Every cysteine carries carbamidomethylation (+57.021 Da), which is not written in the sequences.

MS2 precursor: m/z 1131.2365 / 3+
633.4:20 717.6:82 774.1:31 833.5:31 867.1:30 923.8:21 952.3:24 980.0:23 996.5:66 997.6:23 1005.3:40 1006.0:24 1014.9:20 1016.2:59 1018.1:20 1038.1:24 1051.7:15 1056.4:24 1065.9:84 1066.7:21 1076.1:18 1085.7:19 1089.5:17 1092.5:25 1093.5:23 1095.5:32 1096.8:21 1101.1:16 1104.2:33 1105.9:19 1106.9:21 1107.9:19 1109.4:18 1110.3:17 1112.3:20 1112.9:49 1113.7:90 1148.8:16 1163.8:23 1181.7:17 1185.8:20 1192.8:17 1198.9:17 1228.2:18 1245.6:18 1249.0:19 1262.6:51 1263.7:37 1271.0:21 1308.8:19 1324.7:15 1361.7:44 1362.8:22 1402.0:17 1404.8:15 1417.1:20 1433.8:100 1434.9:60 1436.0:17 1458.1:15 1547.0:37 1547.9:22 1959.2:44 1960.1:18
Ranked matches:
1. LANYSDDLAEAVVQNEILPQLVYSLSEQNR (90%)
Monoisotopic mass: 3390.6943 Da; Error: -2.0 ppm; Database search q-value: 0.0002; Precursor neutral mass: 3390.688 Da
Fragment matches:
  633.4 y5
  717.6 y12++
  774.1 y13++
  833.5 y7
  867.1 b16++
  923.8 b17++
  952.3 y16++
  980.0 b18++
  996.5 y8
  997.6 y8 isotope
  1016.2 y17++
  1065.9 y18++
  1092.5 b10 or b20++
  1095.5 y9
  1198.9 b22++
  1245.6 b12-NH3
  1262.6 b12
  1263.7 b12 isotope
  1361.7 b13
  1362.8 b13 isotope
  1433.8 y12
  1434.9 y12 isotope
  1547.0 y13 or y27++

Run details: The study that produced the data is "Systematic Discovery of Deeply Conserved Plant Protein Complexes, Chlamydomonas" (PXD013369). organism=Chlamydomonas reinhardtii. Experimental condition: run type: fraction series; strain: UTEX 2337 (cell wall-less); material: whole cells; extract: nuclear extract (CelLytic PN kit); method: size exclusion fractionation (BioSep-SEC-s4000), Orbitrap Fusion; fraction: 27. Cleaved with trypsin. Fragment m/z values are accurate only to about 0.5.